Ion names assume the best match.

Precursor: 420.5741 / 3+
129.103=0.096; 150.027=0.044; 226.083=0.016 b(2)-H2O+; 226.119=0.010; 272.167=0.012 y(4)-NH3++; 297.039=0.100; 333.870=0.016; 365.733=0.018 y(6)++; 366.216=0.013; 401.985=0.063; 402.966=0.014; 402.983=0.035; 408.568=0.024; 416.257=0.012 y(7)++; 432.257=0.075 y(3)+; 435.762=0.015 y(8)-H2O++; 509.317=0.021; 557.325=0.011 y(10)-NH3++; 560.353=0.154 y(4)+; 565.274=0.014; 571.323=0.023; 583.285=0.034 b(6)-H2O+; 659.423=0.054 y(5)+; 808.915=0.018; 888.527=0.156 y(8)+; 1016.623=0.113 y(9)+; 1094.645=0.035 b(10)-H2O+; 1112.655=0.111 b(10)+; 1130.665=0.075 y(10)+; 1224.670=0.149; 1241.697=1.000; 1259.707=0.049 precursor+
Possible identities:
  ENKGTAVKKRE (confidence 99%)
Modified residues: none
Elemental formula: C52H94N18O18
Calculated monoisotopic mass: 1258.6993 Da
Precursor mass error: +0.9 ppm
Intensity explained: 36%
Bonds covered: 9 of 10
Taxon: Escherichia coli
Precursor neutral mass: 1258.700 Da
Termini: one end was not made by the enzyme

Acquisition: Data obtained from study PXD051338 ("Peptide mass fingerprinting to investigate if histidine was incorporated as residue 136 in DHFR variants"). Sample origin: Escherichia coli. Proteins were subjected to digestion with Asp-N. MS used: Orbitrap Exploris 480.